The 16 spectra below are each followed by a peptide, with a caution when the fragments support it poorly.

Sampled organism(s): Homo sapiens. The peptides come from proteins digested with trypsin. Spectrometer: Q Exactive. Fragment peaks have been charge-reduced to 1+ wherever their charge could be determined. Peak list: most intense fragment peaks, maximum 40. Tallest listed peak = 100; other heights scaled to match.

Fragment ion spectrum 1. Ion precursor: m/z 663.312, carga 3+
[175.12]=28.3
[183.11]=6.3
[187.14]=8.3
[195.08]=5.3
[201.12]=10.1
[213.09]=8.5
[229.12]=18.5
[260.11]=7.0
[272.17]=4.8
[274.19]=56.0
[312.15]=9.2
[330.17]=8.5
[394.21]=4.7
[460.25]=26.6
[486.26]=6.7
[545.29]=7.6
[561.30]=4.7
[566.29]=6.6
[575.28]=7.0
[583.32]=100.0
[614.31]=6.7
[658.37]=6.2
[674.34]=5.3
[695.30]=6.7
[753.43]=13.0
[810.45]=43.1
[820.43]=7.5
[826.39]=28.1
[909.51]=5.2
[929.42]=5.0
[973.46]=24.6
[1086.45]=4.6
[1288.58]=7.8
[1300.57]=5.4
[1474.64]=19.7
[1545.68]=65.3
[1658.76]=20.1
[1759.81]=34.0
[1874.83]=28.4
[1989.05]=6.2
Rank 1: IDTIAADESFTQVDIGDR with a sodium ion in place of a proton (+21.982 Da); the site is not settled
Certainty: good
Other candidates: none in contention
Assignments:
175.12 → y1
201.12 → a2
229.12 → b2
312.15 → b3-H2O
330.17 → b3
460.25 → y4
575.28 → y5
674.34 → y6
1288.58 → y11
1474.64 → y13
1545.68 → y14
1658.76 → y15
1759.81 → y16
1874.83 → y17

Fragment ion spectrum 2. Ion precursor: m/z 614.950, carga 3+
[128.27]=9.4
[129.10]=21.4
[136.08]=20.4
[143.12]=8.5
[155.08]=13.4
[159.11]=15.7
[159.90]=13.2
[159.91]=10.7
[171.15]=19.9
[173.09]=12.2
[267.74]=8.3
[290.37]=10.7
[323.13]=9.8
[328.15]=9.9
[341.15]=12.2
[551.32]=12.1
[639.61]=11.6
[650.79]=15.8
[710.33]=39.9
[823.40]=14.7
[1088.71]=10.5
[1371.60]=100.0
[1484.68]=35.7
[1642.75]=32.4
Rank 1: EAGTLAYYEIC(cam)DFLR plus a sodium ion in place of a proton (+21.982 Da), site not determined
Certainty: tentative
Other candidates: none in contention
Assignments:
136.08 → Imm-Y
173.09 → a2
341.15 → b4-H2O
650.79 → y9++
710.33 → y5
1371.60 → y10
1484.68 → y11
1642.75 → y13

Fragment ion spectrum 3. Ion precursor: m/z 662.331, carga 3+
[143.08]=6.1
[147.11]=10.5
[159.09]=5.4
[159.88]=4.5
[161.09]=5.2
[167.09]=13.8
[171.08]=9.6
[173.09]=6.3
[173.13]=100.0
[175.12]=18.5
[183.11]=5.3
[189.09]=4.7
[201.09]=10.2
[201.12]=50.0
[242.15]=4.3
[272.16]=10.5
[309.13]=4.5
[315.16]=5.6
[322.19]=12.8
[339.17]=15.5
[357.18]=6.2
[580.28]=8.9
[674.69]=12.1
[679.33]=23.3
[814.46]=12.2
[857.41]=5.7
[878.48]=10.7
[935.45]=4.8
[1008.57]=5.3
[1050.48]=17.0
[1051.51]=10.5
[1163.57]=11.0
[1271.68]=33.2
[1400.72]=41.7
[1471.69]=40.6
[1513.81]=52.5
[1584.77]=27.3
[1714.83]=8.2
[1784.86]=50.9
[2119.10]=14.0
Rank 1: SLAELGGH(cam)LDQQVEEFR
Certainty: fair
Other candidates: none in contention
Assignments:
173.09 → internal-AE-CO
173.13 → a2
175.12 → y1
183.11 → b2-H2O
201.09 → internal-AE
201.12 → b2
272.16 → b3
309.13 → internal-GGH(cam)
322.19 → y2
357.18 → internal-LDQ
580.28 → y4
679.33 → y5
857.41 → y14++
935.45 → y7
1050.48 → y8
1163.57 → y9
1471.69 → y12
1584.77 → y13
1784.86 → y15

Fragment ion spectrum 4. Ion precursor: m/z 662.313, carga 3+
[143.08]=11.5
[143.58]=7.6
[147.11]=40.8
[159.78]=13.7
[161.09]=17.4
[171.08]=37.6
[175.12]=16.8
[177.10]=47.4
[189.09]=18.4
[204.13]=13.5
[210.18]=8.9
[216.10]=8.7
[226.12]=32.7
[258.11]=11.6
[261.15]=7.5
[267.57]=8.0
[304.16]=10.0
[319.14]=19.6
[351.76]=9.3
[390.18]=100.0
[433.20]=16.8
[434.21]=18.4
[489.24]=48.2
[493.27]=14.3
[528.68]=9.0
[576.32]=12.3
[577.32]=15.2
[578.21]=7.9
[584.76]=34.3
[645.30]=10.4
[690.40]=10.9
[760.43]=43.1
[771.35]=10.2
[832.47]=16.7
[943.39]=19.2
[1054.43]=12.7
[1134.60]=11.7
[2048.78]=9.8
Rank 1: (cam)-FNAVLTNPQGDYDTSTGK
Certainty: fair
Other candidates: none in contention
Assignments:
147.11 → y1
161.09 → internal-TS-CO
171.08 → internal-TS-H2O
177.10 → a1
189.09 → internal-TS
204.13 → y2
216.10 → internal-TN
226.12 → internal-PQ
319.14 → b2
390.18 → b3
489.24 → b4
493.27 → y5
584.76 → y11++
771.35 → y7
943.39 → y9
1054.43 → y10-NH3

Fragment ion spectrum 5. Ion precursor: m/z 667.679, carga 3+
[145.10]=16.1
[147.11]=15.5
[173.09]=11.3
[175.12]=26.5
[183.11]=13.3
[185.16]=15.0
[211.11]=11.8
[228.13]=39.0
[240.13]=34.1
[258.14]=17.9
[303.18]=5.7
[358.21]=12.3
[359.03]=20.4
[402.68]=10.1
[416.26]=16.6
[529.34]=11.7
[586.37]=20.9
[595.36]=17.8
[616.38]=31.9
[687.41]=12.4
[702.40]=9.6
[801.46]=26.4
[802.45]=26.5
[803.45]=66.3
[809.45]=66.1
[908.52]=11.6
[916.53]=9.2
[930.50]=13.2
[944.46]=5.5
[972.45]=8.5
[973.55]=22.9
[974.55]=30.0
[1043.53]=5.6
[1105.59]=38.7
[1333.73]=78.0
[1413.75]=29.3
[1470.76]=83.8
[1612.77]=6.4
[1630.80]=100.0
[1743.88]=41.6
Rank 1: no reliable match

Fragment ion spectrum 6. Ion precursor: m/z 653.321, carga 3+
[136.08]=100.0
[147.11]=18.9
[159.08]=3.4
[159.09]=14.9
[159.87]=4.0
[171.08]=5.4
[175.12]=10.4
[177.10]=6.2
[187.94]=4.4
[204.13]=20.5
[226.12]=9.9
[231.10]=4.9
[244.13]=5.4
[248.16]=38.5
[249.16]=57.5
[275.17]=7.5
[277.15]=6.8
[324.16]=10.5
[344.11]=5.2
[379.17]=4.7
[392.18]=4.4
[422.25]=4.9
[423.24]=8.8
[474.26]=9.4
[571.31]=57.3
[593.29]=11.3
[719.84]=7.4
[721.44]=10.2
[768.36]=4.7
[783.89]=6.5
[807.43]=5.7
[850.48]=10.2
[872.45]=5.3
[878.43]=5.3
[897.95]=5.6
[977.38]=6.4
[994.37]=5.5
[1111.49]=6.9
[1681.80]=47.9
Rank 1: YLDKTEQWSTLPPETK with a sodium ion in place of a proton (+21.982 Da); the site is not settled
Certainty: good
Other candidates: none in contention
Assignments:
136.08 → Imm-Y
147.11 → y1
159.09 → Imm-W
231.10 → internal-TE
244.13 → internal-DK
248.16 → y2
249.16 → a2
277.15 → b2
392.18 → b3
593.29 → y5
719.84 → y12++
783.89 → y13++
807.43 → y7
878.43 → b7
897.95 → y15++
1681.80 → y14

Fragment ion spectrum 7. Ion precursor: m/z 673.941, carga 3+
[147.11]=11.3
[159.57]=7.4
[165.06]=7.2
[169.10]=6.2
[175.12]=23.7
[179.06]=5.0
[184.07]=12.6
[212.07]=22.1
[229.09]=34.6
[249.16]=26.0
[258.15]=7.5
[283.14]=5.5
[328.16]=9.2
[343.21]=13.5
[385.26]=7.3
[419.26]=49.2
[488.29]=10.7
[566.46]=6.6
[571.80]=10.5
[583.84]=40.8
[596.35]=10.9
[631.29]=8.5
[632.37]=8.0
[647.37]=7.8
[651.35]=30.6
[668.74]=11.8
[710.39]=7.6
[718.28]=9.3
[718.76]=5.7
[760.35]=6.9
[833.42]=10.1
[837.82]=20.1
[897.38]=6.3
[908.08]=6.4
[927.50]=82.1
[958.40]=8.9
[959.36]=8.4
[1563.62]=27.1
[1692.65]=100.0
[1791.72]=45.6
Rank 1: NNVEQVC(cam)C(cam)SFEC(cam)QPAR and a sodium ion in place of a proton (+21.982 Da), position not fixed by the fragments
Certainty: good
Other candidates: none in contention
Assignments:
169.10 → internal-PA
175.12 → y1
212.07 → b2-NH3
229.09 → b2
328.16 → b3
343.21 → y3
631.29 → y5
668.74 → y10++
718.28 → y11++
837.82 → y13-H2O++
1563.62 → y12
1692.65 → y13
1791.72 → y14

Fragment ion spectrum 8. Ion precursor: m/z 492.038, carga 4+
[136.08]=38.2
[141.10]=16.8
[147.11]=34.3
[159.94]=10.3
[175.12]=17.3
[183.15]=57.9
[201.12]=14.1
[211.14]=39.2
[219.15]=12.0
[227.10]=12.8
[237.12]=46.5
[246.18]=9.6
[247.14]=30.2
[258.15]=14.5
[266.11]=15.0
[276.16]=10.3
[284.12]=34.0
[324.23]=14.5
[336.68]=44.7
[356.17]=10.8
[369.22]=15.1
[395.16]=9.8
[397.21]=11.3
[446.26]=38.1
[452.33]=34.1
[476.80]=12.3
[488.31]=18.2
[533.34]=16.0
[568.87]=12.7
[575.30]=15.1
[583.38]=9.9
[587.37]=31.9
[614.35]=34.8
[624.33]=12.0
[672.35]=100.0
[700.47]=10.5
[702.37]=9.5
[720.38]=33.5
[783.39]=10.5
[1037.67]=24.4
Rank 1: (cam)-KDTVIKPLLVEPEGLEK
Certainty: speculative
Other candidates: K(cam)DTVIKPLLVEPEGLEK (speculative); KD(cam)TVIKPLLVEPEGLEK (speculative)
The site of the modification is ambiguous.
Assignments (best match):
147.11 → y1
258.15 → y2-H2O
276.16 → y2
284.12 → b2-NH3
324.23 → internal-PLL
336.68 → y6++
397.21 → internal-PEGL
446.26 → y4
452.33 → internal-IKPL
476.80 → b8++
533.34 → b9++
575.30 → y5
614.35 → b5
672.35 → y6
783.39 → y7-H2O

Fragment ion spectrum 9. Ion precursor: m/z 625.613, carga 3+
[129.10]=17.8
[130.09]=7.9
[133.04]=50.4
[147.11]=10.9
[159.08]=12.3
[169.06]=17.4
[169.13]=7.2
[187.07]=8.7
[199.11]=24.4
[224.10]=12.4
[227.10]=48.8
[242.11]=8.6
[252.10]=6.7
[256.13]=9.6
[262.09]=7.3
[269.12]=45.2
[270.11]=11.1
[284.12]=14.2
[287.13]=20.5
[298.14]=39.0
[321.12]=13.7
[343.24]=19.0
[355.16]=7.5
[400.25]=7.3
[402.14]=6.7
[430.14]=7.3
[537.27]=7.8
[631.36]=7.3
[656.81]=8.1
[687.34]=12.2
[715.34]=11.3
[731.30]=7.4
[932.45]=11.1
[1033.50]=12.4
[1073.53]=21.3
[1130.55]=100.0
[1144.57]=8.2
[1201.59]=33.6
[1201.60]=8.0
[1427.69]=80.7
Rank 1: EGTC(cam)PEAPTD(cam)EC(cam)KPVK
Certainty: speculative
Other candidates: EGTC(cam)PEAPTDE(cam)C(cam)KPVK (speculative); EGTC(cam)PEAPTDEC(cam)K(cam)PVK (speculative)
The site of the modification is ambiguous.
Assignments (best match):
129.10 → y1-H2O
130.09 → y1-NH3
133.04 → Imm-C(cam)
147.11 → y1
159.08 → a2
169.06 → b2-H2O
187.07 → b2
199.11 → internal-PT
227.10 → internal-PE
262.09 → internal-TC(cam)
270.11 → b3-H2O
298.14 → internal-PEA
343.24 → y3
430.14 → b4-H2O
631.36 → y5
656.81 → y11-H2O++
932.45 → y7
1033.50 → y8
1130.55 → y9
1201.59 → y10
1427.69 → y12

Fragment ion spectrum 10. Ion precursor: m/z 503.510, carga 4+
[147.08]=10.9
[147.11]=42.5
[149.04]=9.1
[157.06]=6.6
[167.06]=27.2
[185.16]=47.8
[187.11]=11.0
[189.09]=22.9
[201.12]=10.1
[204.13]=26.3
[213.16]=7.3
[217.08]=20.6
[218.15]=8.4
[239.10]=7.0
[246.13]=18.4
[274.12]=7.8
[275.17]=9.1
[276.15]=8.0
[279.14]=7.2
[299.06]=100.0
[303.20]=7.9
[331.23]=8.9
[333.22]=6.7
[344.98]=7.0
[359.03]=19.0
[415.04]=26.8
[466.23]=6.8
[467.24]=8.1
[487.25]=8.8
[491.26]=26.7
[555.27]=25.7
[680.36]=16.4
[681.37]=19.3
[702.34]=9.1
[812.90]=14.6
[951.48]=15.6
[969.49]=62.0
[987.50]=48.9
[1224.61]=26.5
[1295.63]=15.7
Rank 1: SETKDLLFRDDTVC(cam)LAK
Certainty: good
Other candidates: none in contention
Elemental formula: C86H143N23O30S; Explained intensity: 22%
Assignments:
147.11 → y1
189.09 → a2
201.12 → y2-NH3
217.08 → b2
218.15 → y2
331.23 → y3
491.26 → y4
702.34 → b12-H2O++
1224.61 → y10

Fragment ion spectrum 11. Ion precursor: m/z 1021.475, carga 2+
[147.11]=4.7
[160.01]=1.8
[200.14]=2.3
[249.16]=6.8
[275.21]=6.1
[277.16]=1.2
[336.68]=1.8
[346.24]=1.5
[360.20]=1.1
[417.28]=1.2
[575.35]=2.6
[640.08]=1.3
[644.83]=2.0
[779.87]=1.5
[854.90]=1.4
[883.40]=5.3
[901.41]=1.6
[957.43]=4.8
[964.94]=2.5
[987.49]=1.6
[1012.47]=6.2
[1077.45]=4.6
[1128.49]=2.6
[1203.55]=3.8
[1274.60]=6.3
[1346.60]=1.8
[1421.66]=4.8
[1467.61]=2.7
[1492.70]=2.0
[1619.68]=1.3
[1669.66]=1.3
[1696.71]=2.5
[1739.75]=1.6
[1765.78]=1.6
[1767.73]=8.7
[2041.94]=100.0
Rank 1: LYGSEAFATDFQDSAAAKK, carrying a sodium ion in place of a proton (+21.982 Da) at an undetermined site
Certainty: good
Other candidates: none in contention
Assignments:
147.11 → y1
249.16 → a2
275.21 → y2
277.16 → b2
346.24 → y3
417.28 → y4
575.35 → y6
854.90 → y16++
883.40 → y17++
964.94 → y18++
987.49 → y9
1012.47 → precursor-H2O++
1203.55 → y11
1274.60 → y12
1421.66 → y13
1467.61 → b13
1492.70 → y14
1696.71 → b16
1739.75 → a17
1765.78 → y17
1767.73 → b17
2041.94 → precursor

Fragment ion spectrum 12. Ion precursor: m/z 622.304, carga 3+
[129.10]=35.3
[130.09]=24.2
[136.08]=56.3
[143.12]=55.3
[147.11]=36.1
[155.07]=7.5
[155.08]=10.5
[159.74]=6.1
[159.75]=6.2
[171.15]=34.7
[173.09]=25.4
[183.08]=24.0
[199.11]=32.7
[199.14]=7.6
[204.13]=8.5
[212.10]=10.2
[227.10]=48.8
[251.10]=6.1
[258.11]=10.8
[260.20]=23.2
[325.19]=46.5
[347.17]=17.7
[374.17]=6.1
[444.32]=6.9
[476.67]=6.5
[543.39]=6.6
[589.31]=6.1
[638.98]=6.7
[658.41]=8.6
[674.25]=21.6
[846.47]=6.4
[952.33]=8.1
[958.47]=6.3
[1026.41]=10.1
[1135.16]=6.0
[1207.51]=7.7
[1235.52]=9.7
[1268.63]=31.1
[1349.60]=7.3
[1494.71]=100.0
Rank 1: EAGIPEFYDYDVALIK plus a sodium ion in place of a proton (+21.982 Da), site not determined
Certainty: good
Other candidates: none in contention
Assignments:
129.10 → y1-H2O
130.09 → y1-NH3
136.08 → Imm-Y
147.11 → y1
173.09 → a2
183.08 → b2-H2O
199.11 → internal-PE-CO
227.10 → internal-PE
258.11 → b3
260.20 → y2
374.17 → internal-PEF
444.32 → y4
543.39 → y5
658.41 → y6
674.25 → internal-PEFYD(na)
1026.41 → b9-H2O
1268.63 → y10
1494.71 → y12

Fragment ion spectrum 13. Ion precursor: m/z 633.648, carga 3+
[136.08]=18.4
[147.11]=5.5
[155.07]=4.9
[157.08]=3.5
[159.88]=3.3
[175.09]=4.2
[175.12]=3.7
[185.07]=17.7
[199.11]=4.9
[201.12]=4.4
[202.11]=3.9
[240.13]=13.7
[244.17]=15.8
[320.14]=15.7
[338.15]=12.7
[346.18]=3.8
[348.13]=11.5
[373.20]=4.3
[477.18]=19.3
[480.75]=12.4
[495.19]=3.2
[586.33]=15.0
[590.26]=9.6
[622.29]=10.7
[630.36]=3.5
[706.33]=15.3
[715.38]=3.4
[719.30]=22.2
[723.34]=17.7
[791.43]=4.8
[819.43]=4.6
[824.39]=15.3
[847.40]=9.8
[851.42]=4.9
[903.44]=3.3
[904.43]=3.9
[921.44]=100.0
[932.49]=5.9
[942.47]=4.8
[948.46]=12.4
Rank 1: W(ox)YEIEKIPTTFENGR
Certainty: fair
Other candidates: none in contention
Assignments:
136.08 → Imm-Y
175.09 → a1
175.12 → y1
199.11 → internal-PT
338.15 → a2
346.18 → y3
348.13 → b2-H2O
477.18 → b3-H2O
480.75 → b7-H2O++
495.19 → b3
590.26 → b4-H2O
622.29 → y5
719.30 → b5-H2O
723.34 → y6
824.39 → y7
847.40 → b6-H2O
903.44 → y8-H2O
904.43 → y8-NH3
921.44 → y8

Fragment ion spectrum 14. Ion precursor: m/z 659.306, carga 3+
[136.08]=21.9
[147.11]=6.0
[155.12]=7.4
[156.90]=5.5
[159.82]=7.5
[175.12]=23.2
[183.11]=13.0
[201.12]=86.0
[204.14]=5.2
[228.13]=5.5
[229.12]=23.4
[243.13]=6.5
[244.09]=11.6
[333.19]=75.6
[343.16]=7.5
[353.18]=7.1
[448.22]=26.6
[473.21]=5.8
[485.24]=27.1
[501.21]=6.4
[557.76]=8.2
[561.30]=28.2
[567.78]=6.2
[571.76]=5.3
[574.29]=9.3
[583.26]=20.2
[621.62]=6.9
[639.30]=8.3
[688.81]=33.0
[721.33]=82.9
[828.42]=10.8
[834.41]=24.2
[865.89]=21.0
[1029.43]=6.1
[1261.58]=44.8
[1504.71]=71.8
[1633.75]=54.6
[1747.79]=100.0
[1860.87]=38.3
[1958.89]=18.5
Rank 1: unknown

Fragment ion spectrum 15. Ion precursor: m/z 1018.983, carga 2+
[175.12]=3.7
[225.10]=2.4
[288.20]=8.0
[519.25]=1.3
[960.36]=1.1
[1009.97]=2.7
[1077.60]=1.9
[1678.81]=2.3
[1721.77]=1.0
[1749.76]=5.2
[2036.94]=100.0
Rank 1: AASEFESSEGVFLFPELR with a sodium ion in place of a proton (+21.982 Da) (unlocalised)
Certainty: tentative
Other candidates: none in contention
Assignments:
175.12 → y1
288.20 → y2
960.36 → b9
1009.97 → precursor-H2O++
1077.60 → y9
1678.81 → y14
1721.77 → a16
1749.76 → b16

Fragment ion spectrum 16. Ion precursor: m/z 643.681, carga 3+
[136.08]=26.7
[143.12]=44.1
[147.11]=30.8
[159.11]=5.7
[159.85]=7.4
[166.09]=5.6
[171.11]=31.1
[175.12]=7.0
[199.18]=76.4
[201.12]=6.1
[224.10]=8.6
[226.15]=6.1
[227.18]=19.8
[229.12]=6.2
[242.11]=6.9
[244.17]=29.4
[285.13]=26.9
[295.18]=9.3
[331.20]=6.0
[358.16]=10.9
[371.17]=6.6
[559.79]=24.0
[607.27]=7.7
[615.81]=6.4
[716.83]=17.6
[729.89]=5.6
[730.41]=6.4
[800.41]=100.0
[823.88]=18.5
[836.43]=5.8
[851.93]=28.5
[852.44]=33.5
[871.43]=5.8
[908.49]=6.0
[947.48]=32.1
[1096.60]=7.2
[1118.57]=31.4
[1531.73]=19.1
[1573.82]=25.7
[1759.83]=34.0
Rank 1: unidentified